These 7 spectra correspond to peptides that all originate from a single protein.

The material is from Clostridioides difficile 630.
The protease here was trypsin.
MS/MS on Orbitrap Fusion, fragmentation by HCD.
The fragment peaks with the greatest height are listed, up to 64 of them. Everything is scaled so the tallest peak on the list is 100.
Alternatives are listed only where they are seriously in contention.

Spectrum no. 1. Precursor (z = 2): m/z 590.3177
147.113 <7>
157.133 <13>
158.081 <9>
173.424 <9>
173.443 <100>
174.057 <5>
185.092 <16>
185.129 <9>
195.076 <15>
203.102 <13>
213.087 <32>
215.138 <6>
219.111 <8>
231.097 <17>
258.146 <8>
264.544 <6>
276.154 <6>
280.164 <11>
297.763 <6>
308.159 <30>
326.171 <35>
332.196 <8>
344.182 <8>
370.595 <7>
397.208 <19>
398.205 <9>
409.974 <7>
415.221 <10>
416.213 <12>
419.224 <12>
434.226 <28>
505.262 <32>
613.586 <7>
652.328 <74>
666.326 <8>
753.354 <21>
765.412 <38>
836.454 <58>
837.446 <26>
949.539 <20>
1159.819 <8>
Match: ETIAIFAGTEK
Estimated probability: 0.99
Interpreted peaks: y1 147.113; y2 276.154; y4 434.226; y5 505.262; y6 652.328; y7 765.412; y8 836.454; y9 949.539; b2 231.097; b3 344.182; b4 415.221; y2-H2O 258.146; y4-H2O 416.213; b2-H2O 213.087; b3-H2O 326.171; b4-H2O 397.208; a2 203.102; int. IA-CO 157.133; int. IA 185.129; int. TI 215.138; int. FA 219.111; int. AIF 332.196

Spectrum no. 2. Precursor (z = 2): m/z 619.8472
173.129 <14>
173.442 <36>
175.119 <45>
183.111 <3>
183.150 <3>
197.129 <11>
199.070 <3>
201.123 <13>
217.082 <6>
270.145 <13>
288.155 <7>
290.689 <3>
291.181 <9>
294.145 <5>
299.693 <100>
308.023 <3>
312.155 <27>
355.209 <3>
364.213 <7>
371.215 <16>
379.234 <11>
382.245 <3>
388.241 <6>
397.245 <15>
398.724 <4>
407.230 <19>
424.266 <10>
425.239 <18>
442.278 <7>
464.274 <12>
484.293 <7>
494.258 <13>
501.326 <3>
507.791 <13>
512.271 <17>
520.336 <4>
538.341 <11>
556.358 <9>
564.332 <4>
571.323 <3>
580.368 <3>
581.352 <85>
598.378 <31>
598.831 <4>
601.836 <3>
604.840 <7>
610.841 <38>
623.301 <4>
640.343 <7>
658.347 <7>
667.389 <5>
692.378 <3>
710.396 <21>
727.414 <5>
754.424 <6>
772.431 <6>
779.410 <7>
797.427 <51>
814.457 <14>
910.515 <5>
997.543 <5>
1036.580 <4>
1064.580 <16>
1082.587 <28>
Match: (-17.03)-QISLSEPIGRR
Estimated probability: 0.99
Interpreted peaks: y1 175.119; y3 388.241; y4 501.326; y5 598.378; y5^2 299.693; y6 727.414; y6^2 364.213; y7 814.457; y8^2 464.274; y9^2 507.791; y10^2 564.332; b3 312.155; b4 425.239; b5 512.271; b10 1064.580; y3-NH3 371.215; y4-NH3 484.293; y5-NH3 581.352; y5-NH3^2 291.181; y6-NH3 710.396; y6-H2O^2 355.209; y7-NH3 797.427; y7-H2O^2 398.724; y8-NH3 910.515; y9-NH3 997.543; b3-H2O 294.145; b4-H2O 407.230; b5-H2O 494.258; b6-H2O 623.301; a2 197.129; a4 397.245; a10 1036.580; precursor-H2O^2 610.841; int. IS-CO 173.129; int. IS-H2O 183.111; int. SE-H2O 199.070; int. IS 201.123; int. SE 217.082; int. SLS-H2O 270.145; int. SLS 288.155; int. PIGR 424.266

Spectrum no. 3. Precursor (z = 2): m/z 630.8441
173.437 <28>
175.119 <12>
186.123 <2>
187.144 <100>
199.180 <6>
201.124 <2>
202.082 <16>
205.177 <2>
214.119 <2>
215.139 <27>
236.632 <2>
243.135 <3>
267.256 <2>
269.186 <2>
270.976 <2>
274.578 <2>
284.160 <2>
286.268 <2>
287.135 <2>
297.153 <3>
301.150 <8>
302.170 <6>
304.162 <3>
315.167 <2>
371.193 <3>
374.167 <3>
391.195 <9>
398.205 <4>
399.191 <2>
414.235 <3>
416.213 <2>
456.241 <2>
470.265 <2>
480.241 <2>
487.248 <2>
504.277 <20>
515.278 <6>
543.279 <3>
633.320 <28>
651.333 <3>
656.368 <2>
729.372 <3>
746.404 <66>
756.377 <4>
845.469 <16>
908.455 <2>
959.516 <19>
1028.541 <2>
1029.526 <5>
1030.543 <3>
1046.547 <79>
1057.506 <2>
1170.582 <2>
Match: TLSNVLEISER
Estimated probability: 0.99
Interpreted peaks: y1 175.119; y2 304.162; y3 391.195; y4 504.277; y5 633.320; y6 746.404; y7 845.469; y8 959.516; y9 1046.547; b2 215.139; b3 302.170; b4 416.213; b5 515.278; y2-NH3 287.135; y3-NH3 374.167; y4-NH3 487.248; y6-NH3 729.372; y7-H2O^2 414.235; y9-H2O 1028.541; y9-NH3 1029.526; b3-H2O 284.160; b4-H2O 398.205; b4-NH3 399.191; a2 187.144; int. NV-CO 186.123; int. LS 201.124; int. SN 202.082; int. NV 214.119; int. LE 243.135; int. LSN-H2O 297.153; int. SNV 301.150; int. LSN 315.167

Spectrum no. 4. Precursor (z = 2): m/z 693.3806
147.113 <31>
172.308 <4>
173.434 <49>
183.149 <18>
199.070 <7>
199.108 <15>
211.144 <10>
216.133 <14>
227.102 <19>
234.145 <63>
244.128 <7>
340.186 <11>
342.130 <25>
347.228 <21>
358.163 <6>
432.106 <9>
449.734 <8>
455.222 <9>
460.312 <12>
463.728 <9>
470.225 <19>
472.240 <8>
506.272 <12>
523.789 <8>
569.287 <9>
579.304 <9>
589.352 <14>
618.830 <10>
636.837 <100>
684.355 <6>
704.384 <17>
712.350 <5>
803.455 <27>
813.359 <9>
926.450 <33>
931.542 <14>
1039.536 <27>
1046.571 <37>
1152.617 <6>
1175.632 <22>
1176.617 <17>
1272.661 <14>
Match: LPEDKVDEILSK
Estimated probability: 0.99
Interpreted peaks: y1 147.113; y2 234.145; y3 347.228; y4 460.312; y5 589.352; y6 704.384; y7 803.455; y8 931.542; y9 1046.571; y9^2 523.789; y10 1175.632; y11 1272.661; y11^2 636.837; b2 211.144; b3 340.186; b8 926.450; b8^2 463.728; b9 1039.536; b10 1152.617; y2-H2O 216.133; y10-H2O^2 579.304; a2 183.149; int. PE-CO 199.108; int. PE 227.102; int. DK 244.128; int. PED 342.130; int. DEI 358.163; int. PEDK 470.225; int. EDKV 472.240

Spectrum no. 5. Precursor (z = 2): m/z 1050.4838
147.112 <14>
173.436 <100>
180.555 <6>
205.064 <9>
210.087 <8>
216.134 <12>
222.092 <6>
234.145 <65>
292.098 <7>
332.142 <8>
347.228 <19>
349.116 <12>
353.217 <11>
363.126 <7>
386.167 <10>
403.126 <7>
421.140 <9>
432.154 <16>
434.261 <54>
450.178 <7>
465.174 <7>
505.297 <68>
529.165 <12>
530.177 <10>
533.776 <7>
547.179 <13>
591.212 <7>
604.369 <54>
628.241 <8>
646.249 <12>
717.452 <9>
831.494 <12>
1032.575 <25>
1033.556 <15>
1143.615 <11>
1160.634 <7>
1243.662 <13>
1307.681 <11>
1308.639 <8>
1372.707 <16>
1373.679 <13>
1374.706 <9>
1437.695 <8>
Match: GSM(+15.99)GTDVEM(+15.99)QSNNIVASISK
Estimated probability: 0.99
Interpreted peaks: y1 147.112; y2 234.145; y3 347.228; y4 434.261; y5 505.297; y6 604.369; y7 717.452; y8 831.494; y10 1032.575; y11 1160.634; y12 1307.681; b3 292.098; b4 349.116; y2-H2O 216.134; y11-NH3 1143.615; y12-CH4SO 1243.662; y13-CH4SO 1372.707; b5-CH4SO 386.167; b5-H2O 432.154; b6-H2O 547.179; b7-H2O 646.249; int. M(+15.99)G 205.064; int. M(+15.99)GTD 421.140

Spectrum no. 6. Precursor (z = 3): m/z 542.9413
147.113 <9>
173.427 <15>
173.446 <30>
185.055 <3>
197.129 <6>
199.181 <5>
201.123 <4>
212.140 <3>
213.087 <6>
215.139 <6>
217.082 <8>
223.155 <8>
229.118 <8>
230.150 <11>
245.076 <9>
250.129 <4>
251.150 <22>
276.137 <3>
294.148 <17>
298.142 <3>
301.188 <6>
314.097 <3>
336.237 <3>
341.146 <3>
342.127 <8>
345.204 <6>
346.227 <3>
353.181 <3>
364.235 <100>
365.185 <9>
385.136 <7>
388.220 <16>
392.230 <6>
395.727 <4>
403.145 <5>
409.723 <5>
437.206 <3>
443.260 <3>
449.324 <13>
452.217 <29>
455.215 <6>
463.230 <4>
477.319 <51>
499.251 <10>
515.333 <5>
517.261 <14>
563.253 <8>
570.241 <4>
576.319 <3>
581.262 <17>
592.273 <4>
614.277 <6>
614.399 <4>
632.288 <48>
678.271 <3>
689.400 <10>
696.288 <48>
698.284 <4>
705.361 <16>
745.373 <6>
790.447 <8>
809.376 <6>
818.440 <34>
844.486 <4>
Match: LLHIPDELDESAM(+15.99)K
Estimated probability: 0.99
Interpreted peaks: y1 147.113; y2 294.148; y3 365.185; y4 452.217; y5 581.262; y6 696.288; y7 809.376; y11^2 632.288; b3 364.235; b4 477.319; b6 689.400; b6^2 345.204; b7 818.440; b7^2 409.723; y2-CH4SO 230.150; y2-H2O 276.137; y3-CH4SO 301.188; y4-CH4SO 388.220; y5-CH4SO 517.261; y5-H2O 563.253; y6-H2O 678.271; y7-CH4SO 745.373; b3-H2O 346.227; a2 199.181; a3 336.237; a4 449.324; a7 790.447; int. LD-CO 201.123; int. PD 213.087; int. ES 217.082; int. LH-CO 223.155; int. LD 229.118; int. DE 245.076; int. LH 251.150; int. PDE 342.127; int. DESA 403.145; int. IPDE 455.215; int. HIPD 463.230; int. PDELD 570.241

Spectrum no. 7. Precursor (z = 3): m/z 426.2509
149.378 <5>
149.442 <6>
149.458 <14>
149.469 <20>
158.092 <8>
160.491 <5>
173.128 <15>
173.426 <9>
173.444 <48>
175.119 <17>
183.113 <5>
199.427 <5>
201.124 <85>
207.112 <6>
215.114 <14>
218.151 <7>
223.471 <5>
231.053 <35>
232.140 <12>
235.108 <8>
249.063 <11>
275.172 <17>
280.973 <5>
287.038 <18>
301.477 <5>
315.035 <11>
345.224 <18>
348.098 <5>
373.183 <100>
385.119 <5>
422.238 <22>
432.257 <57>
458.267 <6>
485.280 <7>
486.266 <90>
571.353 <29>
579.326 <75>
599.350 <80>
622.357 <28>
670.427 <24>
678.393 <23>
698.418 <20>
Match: RTDILVFSIGR
Estimated probability: 0.99
Interpreted peaks: y1 175.119; y2 232.140; y3 345.224; y4 432.257; y5 579.326; y6 678.393; b3 373.183; b4 486.266; b5 599.350; b6 698.418; y1-NH3 158.092; y2-NH3 215.114; a5 571.353; a6 670.427; int. SI-CO 173.128; int. SI-H2O 183.113; int. SI 201.124; int. FS-CO 207.112; int. FS 235.108

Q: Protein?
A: Transcriptional regulator, SorC family (cggR, Q181U1).

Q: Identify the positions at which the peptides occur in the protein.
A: QISLSEPIGRR (28-38), TLSNVLEISER (39-49), GSMGTDVEMQSNNIVASISK (176-195), LLHIPDELDESAMK (203-216), RTDILVFSIGR (233-243), LPEDKVDEILSK (253-264), ETIAIFAGTEK (300-310).

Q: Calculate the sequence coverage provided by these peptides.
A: 90 out of 340 residues (26%).